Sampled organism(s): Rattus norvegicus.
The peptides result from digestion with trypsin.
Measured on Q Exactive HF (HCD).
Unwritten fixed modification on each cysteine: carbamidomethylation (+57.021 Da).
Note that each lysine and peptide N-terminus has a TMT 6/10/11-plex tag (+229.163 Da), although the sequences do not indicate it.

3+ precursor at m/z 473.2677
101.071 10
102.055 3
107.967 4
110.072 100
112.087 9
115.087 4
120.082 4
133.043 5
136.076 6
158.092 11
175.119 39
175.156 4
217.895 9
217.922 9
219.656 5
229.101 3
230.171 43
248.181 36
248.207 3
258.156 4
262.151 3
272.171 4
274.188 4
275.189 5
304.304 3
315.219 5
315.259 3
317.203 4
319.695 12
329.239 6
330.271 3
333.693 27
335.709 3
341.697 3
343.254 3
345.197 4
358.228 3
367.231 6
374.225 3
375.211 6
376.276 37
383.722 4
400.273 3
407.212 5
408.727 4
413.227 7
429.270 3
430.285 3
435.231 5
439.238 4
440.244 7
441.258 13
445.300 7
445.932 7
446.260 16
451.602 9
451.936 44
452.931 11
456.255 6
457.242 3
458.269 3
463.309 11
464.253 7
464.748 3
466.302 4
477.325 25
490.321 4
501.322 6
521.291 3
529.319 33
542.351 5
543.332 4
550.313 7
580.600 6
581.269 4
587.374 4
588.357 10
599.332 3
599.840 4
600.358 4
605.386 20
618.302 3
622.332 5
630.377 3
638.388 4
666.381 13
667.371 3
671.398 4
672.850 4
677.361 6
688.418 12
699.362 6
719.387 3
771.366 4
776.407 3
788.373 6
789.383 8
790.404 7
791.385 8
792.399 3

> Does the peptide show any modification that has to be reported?
Yes, the peptide is modified: oxidation on M5.

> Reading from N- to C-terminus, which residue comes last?
Lysine, i.e. K.

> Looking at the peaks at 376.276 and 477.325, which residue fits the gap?
With a residue mass of 101.048, threonine (T) matches the gap of 101.049.

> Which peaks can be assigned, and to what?
376.276 (y1 +K), 477.325 (y2 +T), 605.386 (y3 +Q), 343.254 (b1 +I), 400.273 (b2 +G), 529.319 (b3 +E), 666.381 (b4 +H), 333.693 (b4^2), 407.212 (b5^2 +M[Oxidation]), 587.374 (y3-18), 588.357 (y3-17), 688.418 (y4-64), 315.259 (a1), 501.322 (a3), 638.388 (a4), 451.936 (precursor-64^3), 101.071 (imm(Q)), 102.055 (imm(E)), 110.072 (imm(H)), 230.171 (whole tag)

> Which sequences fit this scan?
  IGEHM[Oxidation]QTK | near certain, 99%

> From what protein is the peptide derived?
Bromodomain containing 1 (Brd1, D3ZUW8), residues 1105 to 1112.

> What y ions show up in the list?
y1, y2 and y3.

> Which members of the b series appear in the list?
b1, b2, b3, b4 and b5.